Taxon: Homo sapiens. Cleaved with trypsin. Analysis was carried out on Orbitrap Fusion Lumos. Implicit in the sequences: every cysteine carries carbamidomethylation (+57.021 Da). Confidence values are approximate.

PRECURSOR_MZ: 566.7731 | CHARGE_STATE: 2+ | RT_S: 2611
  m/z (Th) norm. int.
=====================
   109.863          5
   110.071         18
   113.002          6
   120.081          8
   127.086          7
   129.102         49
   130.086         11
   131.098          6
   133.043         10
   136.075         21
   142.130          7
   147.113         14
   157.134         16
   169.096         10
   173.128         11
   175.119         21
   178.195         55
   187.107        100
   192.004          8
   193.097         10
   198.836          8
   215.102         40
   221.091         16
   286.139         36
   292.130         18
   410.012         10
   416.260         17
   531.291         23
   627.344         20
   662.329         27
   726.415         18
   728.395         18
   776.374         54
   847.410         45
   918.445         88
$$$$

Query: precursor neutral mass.
Taking the proton mass 1.00728 off the m/z and then multiplying by 2 gives 1131.532 Da.

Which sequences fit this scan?
1) DVAANMDQIR - very high, 99%

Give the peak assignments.
187.107 -> a2; 918.445 -> y8; 776.374 -> y6; 847.410 -> y7; 215.102 -> b2; 286.139 -> b3; 662.329 -> y5; 531.291 -> y4; 175.119 -> y1; 416.260 -> y3

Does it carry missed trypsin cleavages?
Missed sites: 0.

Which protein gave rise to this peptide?
SAM and SH3 domain-containing protein 1 (SASH1, O94885), residues 1140 to 1149.

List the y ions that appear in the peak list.
y1, y3, y4, y5, y6, y7 and y8.

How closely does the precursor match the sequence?
That is an error of -2.3 ppm, since the calculated m/z is 566.7744.